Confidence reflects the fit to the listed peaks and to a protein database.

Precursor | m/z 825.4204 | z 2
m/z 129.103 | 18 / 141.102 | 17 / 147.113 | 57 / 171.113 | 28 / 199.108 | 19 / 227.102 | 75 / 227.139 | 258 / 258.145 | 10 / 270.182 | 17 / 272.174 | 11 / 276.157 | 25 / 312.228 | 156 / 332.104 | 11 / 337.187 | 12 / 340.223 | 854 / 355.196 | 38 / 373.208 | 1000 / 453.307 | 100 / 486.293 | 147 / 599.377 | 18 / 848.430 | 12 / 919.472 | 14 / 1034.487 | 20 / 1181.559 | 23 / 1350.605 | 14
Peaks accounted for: 848.430 is y7, 919.472 is y8, 1034.487 is y9, 1181.559 is y10, 171.113 is b2, 270.182 is b3
Best match: AVVAQFDAAEMITQR (probable, 90%)
Modifications: none
Elemental formula: C71H116N20O23S
Theoretical neutral mass: 1648.8243 Da
Error: +1.2 ppm
Matched intensity: 4%
Protein: Prohibitin (DPMN_007351, A0A9D4RVY5)
Residues: 75-89
Neutral mass: 1648.826 Da

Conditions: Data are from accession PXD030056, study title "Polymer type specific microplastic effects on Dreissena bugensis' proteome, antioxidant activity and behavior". The sample material stems from Dreissena rostriformis bugensis. Sample conditions: material: digestive gland. enzyme=trypsin. The experiment used Q Exactive HF-X as its mass spectrometer.